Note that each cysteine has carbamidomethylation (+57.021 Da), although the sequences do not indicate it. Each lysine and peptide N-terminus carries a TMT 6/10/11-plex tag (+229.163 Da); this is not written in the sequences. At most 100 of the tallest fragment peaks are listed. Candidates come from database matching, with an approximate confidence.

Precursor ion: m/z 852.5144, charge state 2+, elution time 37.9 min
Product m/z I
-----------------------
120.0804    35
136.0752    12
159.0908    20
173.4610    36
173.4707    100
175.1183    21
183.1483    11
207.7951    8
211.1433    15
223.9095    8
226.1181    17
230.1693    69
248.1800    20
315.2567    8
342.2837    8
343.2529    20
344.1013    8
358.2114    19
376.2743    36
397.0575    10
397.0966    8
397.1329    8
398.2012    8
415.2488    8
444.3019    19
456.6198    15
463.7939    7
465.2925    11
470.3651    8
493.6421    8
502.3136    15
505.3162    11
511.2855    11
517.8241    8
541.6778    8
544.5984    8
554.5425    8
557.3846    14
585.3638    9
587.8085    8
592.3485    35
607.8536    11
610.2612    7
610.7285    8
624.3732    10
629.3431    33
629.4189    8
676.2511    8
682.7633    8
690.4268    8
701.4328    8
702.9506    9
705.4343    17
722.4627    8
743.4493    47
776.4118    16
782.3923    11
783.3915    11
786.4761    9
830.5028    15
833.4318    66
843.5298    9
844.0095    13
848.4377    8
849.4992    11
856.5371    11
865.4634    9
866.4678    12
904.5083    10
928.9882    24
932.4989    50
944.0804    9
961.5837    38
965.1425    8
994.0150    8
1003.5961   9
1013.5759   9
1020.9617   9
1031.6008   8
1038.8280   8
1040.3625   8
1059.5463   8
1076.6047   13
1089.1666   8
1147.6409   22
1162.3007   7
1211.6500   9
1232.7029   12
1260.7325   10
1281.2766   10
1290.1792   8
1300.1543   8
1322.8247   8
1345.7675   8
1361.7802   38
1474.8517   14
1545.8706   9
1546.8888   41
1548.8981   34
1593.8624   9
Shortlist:
* LTLADLFATGIIAR: confident
Mods: only the fixed ones
Elemental formula: C76[13C]4H135N18[15N]O21
Precursor error: -2.5 ppm
Matched intensity: 26%
Backbone bonds with an ion: 10 of 13
Source protein: Elongation factor 1-gamma-like protein (CTHT_0067860, G0SGX0)
Protein positions: 155-168
Annotated peaks: 120.0804 Imm-F, 175.1183 y1, 230.1693 tag ion, 315.2567 a1, 343.2529 b1, 444.3019 b2, 557.3846 b3, 701.4328 y7, 743.4493 b5, 844.0095 parent-NH3++, 856.5371 b6, 961.5837 y9, 1003.5961 b7, 1076.6047 y10, 1147.6409 y11, 1232.7029 b10, 1260.7325 y12, 1345.7675 b11, 1361.7802 y13

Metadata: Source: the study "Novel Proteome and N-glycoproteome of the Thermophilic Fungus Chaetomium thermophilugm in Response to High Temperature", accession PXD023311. Sample organism: Thermochaetoides thermophila. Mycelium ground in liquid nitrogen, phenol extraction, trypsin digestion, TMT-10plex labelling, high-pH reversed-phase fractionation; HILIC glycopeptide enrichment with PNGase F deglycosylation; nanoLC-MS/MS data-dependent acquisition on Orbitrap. Sample conditions: strain: CGMCC 3.17990; material: mycelium; medium: CCM medium; time: 3 days growth; temperature: 30, 50 and 55 °C mixed in one TMT set; fraction: 17. Proteins were cut into peptides with trypsin. Fragmentation was carried out by HCD, with Q Exactive Plus as the instrument.